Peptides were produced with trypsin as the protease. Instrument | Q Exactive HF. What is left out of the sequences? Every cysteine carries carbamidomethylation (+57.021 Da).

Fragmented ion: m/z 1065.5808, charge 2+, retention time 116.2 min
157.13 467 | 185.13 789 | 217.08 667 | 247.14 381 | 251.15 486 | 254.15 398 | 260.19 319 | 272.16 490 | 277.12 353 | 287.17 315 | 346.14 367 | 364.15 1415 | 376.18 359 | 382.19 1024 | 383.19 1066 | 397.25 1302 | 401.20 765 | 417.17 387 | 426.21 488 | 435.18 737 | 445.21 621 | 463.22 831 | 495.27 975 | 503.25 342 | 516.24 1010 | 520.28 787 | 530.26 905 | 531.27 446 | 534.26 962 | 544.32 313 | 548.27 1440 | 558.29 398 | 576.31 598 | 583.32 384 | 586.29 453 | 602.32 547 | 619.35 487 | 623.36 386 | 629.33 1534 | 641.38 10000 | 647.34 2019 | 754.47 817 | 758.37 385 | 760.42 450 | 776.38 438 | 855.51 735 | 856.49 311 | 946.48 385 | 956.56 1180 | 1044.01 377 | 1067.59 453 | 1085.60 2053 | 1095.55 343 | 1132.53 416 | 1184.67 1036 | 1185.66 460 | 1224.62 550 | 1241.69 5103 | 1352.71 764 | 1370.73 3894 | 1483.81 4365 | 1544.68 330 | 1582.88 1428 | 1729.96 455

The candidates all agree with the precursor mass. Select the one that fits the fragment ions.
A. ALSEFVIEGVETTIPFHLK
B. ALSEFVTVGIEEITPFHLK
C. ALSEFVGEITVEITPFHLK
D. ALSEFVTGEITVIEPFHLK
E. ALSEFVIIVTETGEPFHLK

Candidate A, ALSEFVIEGVETTIPFHLK. Compare the matched b and y ions: 21 for A, 13 for B, 15 for C, 12 for D and 15 for E.

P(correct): 99%
Ion assignments:
  260.19 y2+
  397.25 y3+
  544.32 y4+
  641.38 y5+
  754.47 y6+
  855.51 y7+
  956.56 y8+
  1085.60 y9+
  1184.67 y10+
  1241.69 y11+
  1370.73 y12+
  1483.81 y13+
  1582.88 y14+
  1729.96 y15+
  185.13 b2+
  272.16 b3+
  401.20 b4+
  548.27 b5+
  647.34 b6+
  760.42 b7+
  946.48 b9+
  1067.59 y9-H2O+
  1352.71 y12-H2O+
  254.15 b3-H2O+
  383.19 b4-H2O+
  530.26 b5-H2O+
  629.33 b6-H2O+
  157.13 a2+
  520.28 a5+
  619.35 a6+
  217.08 internal SE
  247.14 internal FV
  251.15 internal HL
  277.12 internal EF
  346.14 internal SEF-H2O
  364.15 internal SEF
  376.18 internal EFV
  382.19 internal PFH
  463.22 internal SEFV
  495.27 internal IPFH